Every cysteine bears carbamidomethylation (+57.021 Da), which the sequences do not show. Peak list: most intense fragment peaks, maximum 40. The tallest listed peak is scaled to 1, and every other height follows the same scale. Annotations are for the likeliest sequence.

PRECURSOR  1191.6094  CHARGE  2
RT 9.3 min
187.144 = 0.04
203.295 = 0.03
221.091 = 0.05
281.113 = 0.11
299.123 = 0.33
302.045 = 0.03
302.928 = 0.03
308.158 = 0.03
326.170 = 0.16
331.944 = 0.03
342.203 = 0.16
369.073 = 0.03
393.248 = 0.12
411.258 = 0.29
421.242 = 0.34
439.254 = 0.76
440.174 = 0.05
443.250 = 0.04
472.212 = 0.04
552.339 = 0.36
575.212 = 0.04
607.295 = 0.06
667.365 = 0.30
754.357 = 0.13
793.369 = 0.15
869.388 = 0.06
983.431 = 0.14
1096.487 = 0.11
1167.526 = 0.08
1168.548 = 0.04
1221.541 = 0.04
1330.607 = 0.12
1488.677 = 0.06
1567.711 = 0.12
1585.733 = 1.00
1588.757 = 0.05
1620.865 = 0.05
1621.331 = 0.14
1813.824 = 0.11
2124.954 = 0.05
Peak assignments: y5+ (607.295) | y6+ (754.357) | y7+ (869.388) | y8+ (983.431) | y11+ (1330.607) | y13+ (1488.677) | y14+ (1585.733) | y14++ (793.369) | y16+ (1813.824) | y14-H2O+ (1567.711) | b3-NH3+ (326.170) | b4-NH3+ (439.254) | b5-NH3+ (552.339) | b6-NH3+ (667.365) | int. IID (342.203) | int. TIID (443.250)
Peptide call: QITIIDLPGTYALNDFTTEEK
Confidence: probable
Molecular formula: C107H168N24O37 | Calculated monoisotopic mass: 2381.2002 Da | Matched intensity: 64% | Bonds covered: 8 of 20 | Protein match: Fe(2+) transporter FeoB (feoB, O25396) | Position in protein: 51-71 | Protein's organism: Helicobacter pylori | Observed mass: 2381.204 Da | Residues the ladder does not order: Q1-I5, D6-L7, G9-T10, Y11-L13, T17-K21

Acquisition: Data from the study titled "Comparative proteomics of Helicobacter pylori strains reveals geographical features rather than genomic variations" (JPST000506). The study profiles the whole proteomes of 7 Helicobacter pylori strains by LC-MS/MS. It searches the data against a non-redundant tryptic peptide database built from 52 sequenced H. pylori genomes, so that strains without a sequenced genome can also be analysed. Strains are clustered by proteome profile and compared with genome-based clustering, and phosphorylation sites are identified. Conditions of this sample: organism: Helicobacter pylori. Cleaved with trypsin.